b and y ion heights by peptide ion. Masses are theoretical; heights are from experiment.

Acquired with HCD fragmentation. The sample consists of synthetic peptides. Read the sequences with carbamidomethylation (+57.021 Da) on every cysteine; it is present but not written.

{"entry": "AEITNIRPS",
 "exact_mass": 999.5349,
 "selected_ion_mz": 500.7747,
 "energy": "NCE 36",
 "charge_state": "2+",
 "ms2": [[106.05,1,"y1"],[201.09,48,"b2"],[203.10,15,"y2"],[314.17,2,"b3"],[344.19,1,"y6²⁺"],[359.20,14,"y3"],[415.22,2,"b4"],[472.29,18,"y4"],[586.33,38,"y5"],[687.38,100,"y6"],[798.45,2,"b7"],[800.46,53,"y7"],[929.51,3,"y8"]]}

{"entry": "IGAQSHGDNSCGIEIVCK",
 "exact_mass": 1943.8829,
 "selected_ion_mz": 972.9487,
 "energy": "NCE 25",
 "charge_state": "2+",
 "ms2": [[307.14,100,"y2"],[406.21,55,"y3"],[519.30,24,"y4"],[594.30,33,"b6"],[648.34,40,"y5"],[713.80,72,"b14²⁺"],[744.83,21,"y13²⁺"],[766.35,23,"b8"],[770.35,31,"b15²⁺"],[788.35,38,"y14²⁺"],[818.44,11,"y7"],[819.88,9,"b16²⁺"],[880.39,7,"b9"],[887.90,11,"y16²⁺"],[899.90,10,"b17²⁺"],[916.41,25,"y17²⁺"],[1127.45,9,"b11"],[1179.55,24,"y10"],[1297.56,26,"b13"],[1351.60,61,"y12"],[1426.60,43,"b14"],[1488.66,9,"y13"],[1539.69,52,"b15"],[1575.69,7,"y14"],[1638.75,47,"b16"]]}

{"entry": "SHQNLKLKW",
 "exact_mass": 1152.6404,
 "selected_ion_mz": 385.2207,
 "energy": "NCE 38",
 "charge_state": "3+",
 "ms2": [[205.10,15,"y1"],[225.10,100,"b2"],[333.19,25,"y2"],[353.16,35,"b3"],[446.28,8,"y3"],[467.20,25,"b4"],[574.37,10,"y4"],[580.28,6,"b5"]]}

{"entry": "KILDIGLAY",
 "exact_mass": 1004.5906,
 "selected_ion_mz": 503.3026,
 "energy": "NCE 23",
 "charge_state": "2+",
 "ms2": [[182.08,91,"y1"],[242.19,2,"b2"],[253.12,57,"y2"],[320.71,1,"b6²⁺"],[355.27,6,"b3"],[366.20,2,"y3"],[377.25,9,"b7²⁺"],[412.77,11,"b8²⁺"],[423.22,7,"y4"],[470.30,4,"b4"],[536.31,3,"y5"],[583.38,14,"b5"],[640.40,15,"b6"],[651.33,3,"y6"],[753.49,79,"b7"],[764.42,2,"y7"],[824.52,100,"b8"]]}

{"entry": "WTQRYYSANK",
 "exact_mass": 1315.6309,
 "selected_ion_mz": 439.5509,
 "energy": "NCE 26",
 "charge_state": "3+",
 "ms2": [[147.11,16,"y1"],[261.16,9,"y2"],[288.13,2,"b2"],[332.19,3,"y3"],[416.19,2,"b3"],[419.22,18,"y4"],[451.23,5,"y7²⁺"],[515.26,37,"y8²⁺"],[565.78,100,"y9²⁺"],[582.29,6,"y5"],[585.77,20,"b9²⁺"],[985.45,5,"b7"]]}

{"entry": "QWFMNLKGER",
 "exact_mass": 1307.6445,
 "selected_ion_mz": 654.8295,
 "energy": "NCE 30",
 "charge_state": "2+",
 "ms2": [[175.12,24,"y1"],[304.16,3,"y2"],[315.15,17,"b2"],[358.71,3,"y6²⁺"],[361.18,32,"y3"],[424.23,11,"y7²⁺"],[462.21,7,"b3"],[489.28,26,"y4"],[497.76,26,"y8²⁺"],[590.80,9,"y9²⁺"],[602.36,18,"y5"],[716.40,36,"y6"],[847.45,56,"y7"],[994.51,100,"y8"],[1180.59,9,"y9"]]}

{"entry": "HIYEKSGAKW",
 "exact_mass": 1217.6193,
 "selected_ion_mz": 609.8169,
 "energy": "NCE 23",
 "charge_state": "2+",
 "ms2": [[251.15,66,"b2"],[333.19,5,"y2"],[507.77,100,"b9²⁺"],[541.29,10,"y9²⁺"],[805.42,6,"y7"],[886.44,7,"b8"],[968.48,88,"y8"],[1081.57,10,"y9"]]}

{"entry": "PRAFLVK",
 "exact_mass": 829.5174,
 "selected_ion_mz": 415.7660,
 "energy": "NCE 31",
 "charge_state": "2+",
 "ms2": [[147.11,56,"y1"],[236.64,4,"b4²⁺"],[246.18,12,"y2"],[254.16,5,"b2"],[293.18,5,"b5²⁺"],[325.20,2,"b3"],[342.71,1,"b6²⁺"],[359.27,1,"y3"],[367.24,1,"y6²⁺"],[472.27,33,"b4"],[506.33,1,"y4"],[577.37,2,"y5"],[585.35,100,"b5"],[684.42,39,"b6"],[733.47,1,"y6"]]}

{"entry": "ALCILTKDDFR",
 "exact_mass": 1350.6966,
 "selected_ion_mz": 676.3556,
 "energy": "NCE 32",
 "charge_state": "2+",
 "ms2": [[175.12,7,"y1"],[185.13,11,"b2"],[322.19,100,"y2"],[345.16,62,"b3"],[391.20,1,"y6²⁺"],[437.21,13,"y3"],[447.74,4,"y7²⁺"],[458.24,16,"b4"],[504.28,6,"y8²⁺"],[552.24,10,"y4"],[571.33,3,"b5"],[584.29,33,"y9²⁺"],[640.84,7,"y10²⁺"],[672.37,2,"b6"],[680.34,18,"y5"],[781.38,53,"y6"],[894.47,67,"y7"],[915.50,2,"b8"],[1007.55,28,"y8"],[1030.52,15,"b9"],[1167.58,21,"y9"]]}

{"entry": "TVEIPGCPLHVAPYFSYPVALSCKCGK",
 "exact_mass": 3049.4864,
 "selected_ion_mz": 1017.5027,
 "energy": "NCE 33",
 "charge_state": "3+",
 "ms2": [[147.11,3,"y1"],[201.12,70,"b2"],[330.17,100,"b3"],[364.16,11,"y3"],[443.25,7,"b4"],[462.23,3,"y8²⁺"],[492.26,9,"y4"],[560.29,15,"y10²⁺"],[652.29,10,"y5"],[739.32,18,"y6"],[852.41,11,"y7"],[854.41,4,"b8"],[923.44,21,"y8"],[924.44,12,"y16²⁺"],[1022.51,7,"y9"],[1119.56,42,"y10"],[1203.62,7,"b11"],[1282.63,6,"y11"],[1304.63,7,"y23²⁺"],[1369.66,6,"y12"],[1776.84,5,"y15"],[1847.88,5,"y16"]]}

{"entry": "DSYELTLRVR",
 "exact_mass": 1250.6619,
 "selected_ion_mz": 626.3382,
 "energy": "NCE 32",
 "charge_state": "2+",
 "ms2": [[175.12,22,"y1"],[203.07,3,"b2"],[274.19,4,"y2"],[322.71,2,"y5²⁺"],[366.13,4,"b3"],[379.26,17,"y6²⁺"],[430.29,1,"y3"],[443.78,4,"y7²⁺"],[495.17,9,"b4"],[525.31,9,"y8²⁺"],[543.37,3,"y4"],[568.82,100,"y9²⁺"],[644.42,8,"y5"],[709.30,1,"b6"],[757.50,5,"y6"],[886.55,4,"y7"],[978.49,5,"b8"],[1077.56,4,"b9"]]}

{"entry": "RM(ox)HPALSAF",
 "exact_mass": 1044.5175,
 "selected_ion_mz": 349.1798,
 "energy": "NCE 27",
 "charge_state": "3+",
 "ms2": [[166.09,90,"y1"],[221.10,2,"b3²⁺"],[237.12,3,"y2"],[269.63,19,"b4²⁺"],[304.14,2,"b2"],[305.15,100,"b5²⁺"],[361.69,30,"b6²⁺"],[405.21,27,"b7²⁺"],[440.73,3,"b8²⁺"],[441.20,69,"b3"],[538.26,1,"b4"],[609.29,19,"b5"],[809.41,2,"b7"]]}

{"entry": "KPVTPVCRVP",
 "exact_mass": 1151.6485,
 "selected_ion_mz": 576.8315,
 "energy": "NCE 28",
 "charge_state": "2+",
 "ms2": [[116.07,27,"y1"],[215.14,3,"y2"],[226.15,19,"b2"],[325.22,22,"b3"],[364.20,6,"y6²⁺"],[414.72,8,"y7²⁺"],[426.27,28,"b4"],[469.77,11,"b8²⁺"],[512.78,50,"y9²⁺"],[519.30,18,"b9²⁺"],[531.27,5,"y4"],[727.39,100,"y6"],[828.44,49,"y7"],[927.51,33,"y8"],[1024.56,51,"y9"]]}